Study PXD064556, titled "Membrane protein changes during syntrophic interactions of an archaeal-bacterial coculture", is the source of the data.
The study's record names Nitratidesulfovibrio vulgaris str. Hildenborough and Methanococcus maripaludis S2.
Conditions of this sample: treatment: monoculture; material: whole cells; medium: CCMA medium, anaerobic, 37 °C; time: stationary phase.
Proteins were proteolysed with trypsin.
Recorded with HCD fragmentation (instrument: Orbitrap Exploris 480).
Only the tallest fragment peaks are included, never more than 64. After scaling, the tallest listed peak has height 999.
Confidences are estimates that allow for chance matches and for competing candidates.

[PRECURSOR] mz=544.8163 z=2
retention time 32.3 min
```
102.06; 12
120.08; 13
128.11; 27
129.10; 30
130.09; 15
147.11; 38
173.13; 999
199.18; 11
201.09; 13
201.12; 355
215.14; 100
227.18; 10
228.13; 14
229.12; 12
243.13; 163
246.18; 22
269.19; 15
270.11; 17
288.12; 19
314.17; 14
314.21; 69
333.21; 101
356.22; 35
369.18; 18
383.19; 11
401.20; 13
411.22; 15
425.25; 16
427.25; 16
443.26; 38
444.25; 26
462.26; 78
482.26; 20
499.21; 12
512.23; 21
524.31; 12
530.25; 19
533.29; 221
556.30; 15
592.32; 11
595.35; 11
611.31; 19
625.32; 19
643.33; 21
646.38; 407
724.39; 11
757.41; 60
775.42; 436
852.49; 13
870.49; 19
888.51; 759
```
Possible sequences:
  SILEIAESVK - 0.50
  SLLEIAESVK - 0.50
Leucine and isoleucine cannot be told apart here.
Labelled peaks, taking the likeliest candidate:
a2: 173.13
y8: 888.51
y7: 775.42
y6: 646.38
b2: 201.12
y5: 533.29
LE internal: 243.13
y3: 333.21
LE-CO internal: 215.14
y4: 462.26
b3: 314.21
y7-H2O: 757.41
y1: 147.11
ILE internal: 356.22
y1-H2O: 129.10
y2: 246.18
y8-H2O: 870.49
AES internal: 288.12
AES-H2O internal: 270.11
LEIA internal: 427.25
y1-NH3: 130.09
EIA internal: 314.17
IAES internal: 401.20
imm E: 102.06
IL-CO internal: 199.18
IL internal: 227.18